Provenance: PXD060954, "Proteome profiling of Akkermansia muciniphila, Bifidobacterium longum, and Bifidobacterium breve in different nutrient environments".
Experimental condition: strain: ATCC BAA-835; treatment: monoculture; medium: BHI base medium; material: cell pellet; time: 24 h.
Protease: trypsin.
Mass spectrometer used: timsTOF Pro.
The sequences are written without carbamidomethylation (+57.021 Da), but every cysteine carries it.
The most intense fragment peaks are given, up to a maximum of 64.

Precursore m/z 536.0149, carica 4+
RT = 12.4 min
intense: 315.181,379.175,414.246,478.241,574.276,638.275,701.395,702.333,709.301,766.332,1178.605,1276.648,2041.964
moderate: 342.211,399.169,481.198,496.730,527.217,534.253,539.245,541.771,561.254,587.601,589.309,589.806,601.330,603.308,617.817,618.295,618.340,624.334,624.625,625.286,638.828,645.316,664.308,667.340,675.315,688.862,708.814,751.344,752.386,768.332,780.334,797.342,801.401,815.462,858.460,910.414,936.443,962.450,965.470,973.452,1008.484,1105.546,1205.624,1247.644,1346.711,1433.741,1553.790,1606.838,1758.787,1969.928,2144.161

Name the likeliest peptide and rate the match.
#1 VAVISHDDKVDPVGACVGM[Oxidation]R - 99%

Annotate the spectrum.
y7 = 766.332 | b12 = 1276.648 | y3 = 379.175 | y5 = 638.275 | y4 = 478.241 | y19 = 2041.964 | y7-CH4SO = 702.333 | y4-CH4SO = 414.246 | y5-CH4SO = 574.276 | y6 = 709.301 | y9 = 962.450 | y16 = 1758.787 | y17(3+) = 624.625 | b15(2+) = 752.386 | b12(2+) = 638.828 | y6-CH4SO = 645.316 | y17(2+) = 936.443 | y10(2+) = 539.245 | y8-CH4SO = 801.401

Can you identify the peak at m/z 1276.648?
Ion b12 is the peak at m/z 1276.648: the first 12 residues (VAVISHDDKVDP), charge 1+.

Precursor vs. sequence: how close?
Expected m/z 536.0174; deviation -4.7 ppm.